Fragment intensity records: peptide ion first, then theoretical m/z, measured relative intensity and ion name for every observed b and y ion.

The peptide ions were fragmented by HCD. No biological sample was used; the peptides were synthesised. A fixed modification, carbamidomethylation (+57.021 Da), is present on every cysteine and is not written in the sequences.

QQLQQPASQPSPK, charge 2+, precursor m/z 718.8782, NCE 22
244.166;60 (y2+)
257.124;179 (b2+)
331.198;7 (y3+)
370.208;142 (b3+)
428.250;211 (y4+)
470.248;26 (y9++)
498.267;141 (b4+)
534.278;64 (y10++)
556.309;53 (y5+)
590.820;70 (y11++)
626.326;135 (b5+)
643.341;68 (y6+)
654.849;32 (y12++)
714.378;30 (y7+)
794.416;23 (b7+)
811.431;1000 (y8+)
881.448;11 (b8+)
939.489;262 (y9+)
1009.506;37 (b9+)
1067.548;146 (y10+)
1180.632;174 (y11+)
1193.591;12 (b11+)

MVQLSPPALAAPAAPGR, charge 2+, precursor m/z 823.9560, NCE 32
175.119;27 (y1+)
231.116;73 (b2+)
329.193;131 (y3+)
359.175;356 (b3+)
400.230;20 (y4+)
472.259;73 (b4+)
496.288;33 (y11++)
544.814;675 (y12++)
559.291;56 (b5+)
568.320;207 (y6+)
588.330;11 (y13++)
639.357;89 (y7+)
656.344;8 (b6+)
710.394;93 (y8+)
823.478;103 (y9+)
894.516;40 (y10+)
991.568;159 (y11+)
1079.592;5 (b11+)
1088.621;1000 (y12+)
1175.653;280 (y13+)
1176.645;117 (b12+)
1288.737;97 (y14+)
1416.796;13 (y15+)

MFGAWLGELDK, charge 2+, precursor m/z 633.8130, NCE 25
147.113;28 (y1+)
262.140;42 (y2+)
279.116;330 (b2+)
336.138;237 (b3+)
375.224;60 (y3+)
407.175;121 (b4+)
430.729;16 (y7++)
466.248;5 (y8++)
494.759;4 (y9++)
504.266;28 (y4+)
561.288;289 (y5+)
568.293;106 (y10++)
593.254;57 (b5+)
674.372;245 (y6+)
706.338;56 (b6+)
763.360;4 (b7+)
860.451;414 (y7+)
892.402;8 (b8+)
931.488;108 (y8+)
988.510;1000 (y9+)
1005.486;9 (b9+)
1120.513;8 (b10+)
1135.578;212 (y10+)

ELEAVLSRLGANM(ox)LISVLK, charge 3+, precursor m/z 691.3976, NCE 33
147.113;160 (y1+)
243.134;266 (b2+)
260.197;188 (y2+)
359.265;39 (y3+)
372.177;123 (b3+)
443.214;79 (b4+)
446.297;177 (y4+)
542.282;50 (b5+)
559.381;101 (y5+)
627.346;47 (b12++)
665.897;63 (y12++)
672.465;50 (y6+)
709.413;378 (y13++)
765.955;1000 (y14++)
815.490;410 (y15++)
819.501;222 (y7+)
851.008;469 (y16++)
906.998;45 (b17++)
915.529;443 (y17++)
1061.602;39 (y10+)

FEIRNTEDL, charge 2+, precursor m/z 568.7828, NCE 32
132.102;511 (y1+)
247.129;598 (y2+)
277.118;553 (b2+)
330.677;15 (b5++)
381.201;56 (b6++)
390.202;21 (b3+)
503.235;37 (b8++)
546.303;153 (b4+)
660.346;138 (b5+)
747.363;293 (y6+)
761.394;256 (b6+)
860.447;824 (y7+)
890.437;832 (b7+)
989.490;272 (y8+)
1005.464;1000 (b8+)

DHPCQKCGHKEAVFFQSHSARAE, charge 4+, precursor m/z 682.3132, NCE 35
148.060;226 (y1+)
219.098;28 (y2+)
253.093;1000 (b2+)
335.667;143 (y6++)
350.146;23 (b3+)
375.199;26 (y3+)
379.183;45 (y7++)
446.236;94 (y4+)
516.747;58 (y9++)
533.268;287 (y5+)
590.281;77 (y10++)
654.308;41 (y17+++)
670.327;215 (y6+)
675.333;32 (y12++)
739.855;50 (y13++)
757.359;316 (y7+)
774.346;41 (b13++)
793.036;59 (y20+++)
803.902;64 (y14++)
825.387;183 (y21+++)
872.432;58 (y15++)
885.417;152 (y8+)
980.958;46 (y17++)
1032.486;136 (y9+)
1179.554;96 (y10+)

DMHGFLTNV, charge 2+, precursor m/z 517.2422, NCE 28
118.086;641 (y1+)
232.129;551 (y2+)
384.134;307 (b3+)
401.681;191 (b7++)
441.155;249 (b4+)
588.224;529 (b5+)
701.308;1000 (b6+)
802.355;340 (b7+)
916.398;376 (b8+)

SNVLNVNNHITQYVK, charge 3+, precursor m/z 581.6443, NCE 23
147.113;15 (y1+)
202.082;422 (b2+)
246.181;5 (y2+)
301.151;196 (b3+)
409.245;4 (y3+)
414.235;26 (b4+)
444.751;5 (y7++)
496.749;3 (b9++)
501.772;12 (y8++)
528.278;6 (b5+)
537.303;3 (y4+)
553.291;2 (b10++)
558.793;94 (y9++)
608.328;130 (y10++)
627.346;6 (b6+)
638.351;17 (y5+)
665.349;661 (y11++)
721.891;1000 (y12++)
749.376;2 (b13++)
751.435;7 (y6+)
771.425;545 (y13++)
798.910;1 (b14++)
828.447;14 (y14++)
888.494;6 (y7+)
1002.537;4 (y8+)
1116.580;8 (y9+)